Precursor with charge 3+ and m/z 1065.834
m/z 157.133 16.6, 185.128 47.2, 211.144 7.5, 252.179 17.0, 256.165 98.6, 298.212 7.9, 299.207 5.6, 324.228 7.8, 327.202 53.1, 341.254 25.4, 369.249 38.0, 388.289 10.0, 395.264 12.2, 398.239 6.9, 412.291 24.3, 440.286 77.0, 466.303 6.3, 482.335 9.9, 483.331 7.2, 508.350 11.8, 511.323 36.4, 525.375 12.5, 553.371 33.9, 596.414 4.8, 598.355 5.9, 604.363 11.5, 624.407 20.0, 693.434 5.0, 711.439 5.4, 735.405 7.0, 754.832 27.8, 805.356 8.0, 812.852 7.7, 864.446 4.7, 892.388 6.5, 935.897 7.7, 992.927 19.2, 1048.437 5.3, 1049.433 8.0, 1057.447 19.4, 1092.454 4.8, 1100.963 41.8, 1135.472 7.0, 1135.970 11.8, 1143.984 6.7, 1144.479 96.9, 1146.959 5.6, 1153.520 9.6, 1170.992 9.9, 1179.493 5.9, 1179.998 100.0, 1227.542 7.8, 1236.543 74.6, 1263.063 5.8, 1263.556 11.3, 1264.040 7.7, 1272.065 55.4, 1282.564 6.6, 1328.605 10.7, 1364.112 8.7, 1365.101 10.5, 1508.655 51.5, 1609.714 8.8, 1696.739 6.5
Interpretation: KRLAALALASSENSSSTPEEC(cam)EEM(ox)SEKPK
Reliability: 90%
Next best: none found
Modified residues: carbamidomethylation on C21 and oxidation on M24; Chemical formula: C130H219N37O52S2; Calculated mass: 3194.5071 Da; Matched intensity: 45%; Protein's organism: Homo sapiens; Precursor neutral mass: 3194.480 Da; Order not shown by the fragments: K1-A4, P18-K29
Peaks accounted for:
754.83,y12 2+
805.36,y13 2+
892.39,y15 2+
935.90,y16 2+
992.93,y17 2+
1048.44,y18-H2O 2+
1057.45,y18 2+
1092.45,y19-NH3 2+
1100.96,y19 2+
1135.97,y20-NH3 2+
1144.48,y20 2+
1170.99,y21-H2O 2+
1180.00,y21 2+
1227.54,y22-H2O 2+
1236.54,y22 2+
1263.06,y23-H2O 2+
1263.56,y23-NH3 2+
1272.07,y23 2+
1328.61,y24 2+
1364.11,y25 2+
1508.66,y12
1696.74,y14

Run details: Taxon: Homo sapiens. Proteome characterization of organ-confined prostate tumors and adjacent non-malignant prostate tissue from formalin-fixed paraffin-embedded radical prostatectomy specimens. This part holds six samples, each fractionated into six strong anion exchange fractions and quantified against a super-SILAC spike-in standard. Conditions of this sample: material: prostate tissue, FFPE radical prostatectomy; extract: whole cell protein extract, FASP digest; method: super-SILAC spike-in, SAX fractionation, Q Exactive. The proteins had been digested by trypsin. MS2 fragmentation method: HCD.